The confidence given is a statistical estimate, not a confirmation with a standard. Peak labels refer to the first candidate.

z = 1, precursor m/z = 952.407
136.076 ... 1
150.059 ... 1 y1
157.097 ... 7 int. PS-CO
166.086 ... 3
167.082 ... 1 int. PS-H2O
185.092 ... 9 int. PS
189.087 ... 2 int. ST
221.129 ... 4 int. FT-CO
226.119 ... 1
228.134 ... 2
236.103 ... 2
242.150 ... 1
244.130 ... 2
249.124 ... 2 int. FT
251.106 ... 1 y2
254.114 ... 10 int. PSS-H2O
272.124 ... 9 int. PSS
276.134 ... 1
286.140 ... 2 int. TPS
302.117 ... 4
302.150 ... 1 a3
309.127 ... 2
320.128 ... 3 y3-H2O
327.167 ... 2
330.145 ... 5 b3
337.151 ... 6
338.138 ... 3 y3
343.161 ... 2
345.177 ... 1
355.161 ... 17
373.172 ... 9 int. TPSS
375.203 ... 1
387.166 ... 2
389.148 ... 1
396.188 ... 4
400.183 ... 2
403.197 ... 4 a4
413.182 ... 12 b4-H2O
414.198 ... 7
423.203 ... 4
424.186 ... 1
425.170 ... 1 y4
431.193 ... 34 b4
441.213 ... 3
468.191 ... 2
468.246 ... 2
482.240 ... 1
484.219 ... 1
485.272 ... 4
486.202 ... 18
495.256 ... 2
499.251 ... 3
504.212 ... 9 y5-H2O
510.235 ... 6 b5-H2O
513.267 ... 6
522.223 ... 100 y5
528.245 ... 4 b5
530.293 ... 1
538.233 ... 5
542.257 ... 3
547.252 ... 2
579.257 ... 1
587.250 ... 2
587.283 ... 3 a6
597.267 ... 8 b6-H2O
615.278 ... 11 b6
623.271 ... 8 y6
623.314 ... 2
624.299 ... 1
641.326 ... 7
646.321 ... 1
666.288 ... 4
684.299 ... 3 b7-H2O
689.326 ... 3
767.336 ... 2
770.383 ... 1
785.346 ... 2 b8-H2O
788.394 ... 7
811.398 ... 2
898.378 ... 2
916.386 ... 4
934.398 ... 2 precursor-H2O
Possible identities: {"[-17.0265]-QAFTPSSTM": 0.99}
Modified residues: cyclisation to pyroglutamate on the N-terminus
Chemical formula: C41H61N9O15S
Matched intensity: 63%
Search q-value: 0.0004
Species: Homo sapiens
Order not shown by the fragments: Q1-F3

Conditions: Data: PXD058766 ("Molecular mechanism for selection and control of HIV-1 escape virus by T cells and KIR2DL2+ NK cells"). Species listed for the study: Homo sapiens and Human immunodeficiency virus 1. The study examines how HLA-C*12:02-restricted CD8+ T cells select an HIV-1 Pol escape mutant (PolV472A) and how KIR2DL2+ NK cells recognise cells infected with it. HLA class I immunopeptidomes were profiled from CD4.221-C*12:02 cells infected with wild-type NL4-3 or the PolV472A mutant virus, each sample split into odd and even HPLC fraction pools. Enzyme field: none; sample not digested. The instrument in this experiment was Q Exactive HF.